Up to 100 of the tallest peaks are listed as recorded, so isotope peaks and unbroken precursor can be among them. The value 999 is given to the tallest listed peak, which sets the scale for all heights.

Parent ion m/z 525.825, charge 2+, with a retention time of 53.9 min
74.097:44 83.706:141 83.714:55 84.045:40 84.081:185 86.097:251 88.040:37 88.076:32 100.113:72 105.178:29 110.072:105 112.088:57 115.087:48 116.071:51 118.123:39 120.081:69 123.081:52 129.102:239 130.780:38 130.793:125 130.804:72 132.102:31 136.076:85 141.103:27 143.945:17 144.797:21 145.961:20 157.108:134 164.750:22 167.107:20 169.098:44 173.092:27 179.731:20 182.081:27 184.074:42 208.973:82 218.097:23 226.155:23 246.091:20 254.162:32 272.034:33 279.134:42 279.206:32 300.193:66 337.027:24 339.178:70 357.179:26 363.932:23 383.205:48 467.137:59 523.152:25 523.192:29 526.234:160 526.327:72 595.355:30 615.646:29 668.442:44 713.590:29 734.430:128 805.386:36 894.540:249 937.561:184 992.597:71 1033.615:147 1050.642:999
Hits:
- RPELVRPAL [firm]
Molecular formula: C47H83N15O12
Calculated monoisotopic mass: 1049.6346 Da
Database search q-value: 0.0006
Measured neutral mass: 1049.635 Da
Residues the ladder does not order: L4-V5, P7-A8
Peak assignments: 84.05 immonium E-18; 86.10 immonium L/I; 112.09 immonium R-17; 132.10 y1; 254.16 b2; 300.19 y3; 383.21 b3; 595.36 b5; 668.44 y6; 734.43 b6-17; 894.54 y8; 1050.64 precursor

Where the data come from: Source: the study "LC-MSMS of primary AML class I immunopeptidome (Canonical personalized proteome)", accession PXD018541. Sample organism: Homo sapiens. Sample details: material: leukemic blasts; clinical group: acute myeloid leukemia; extract: MHC class I peptides. Which protease was used? None; the peptides were measured undigested. The peptides were measured on Q Exactive HF.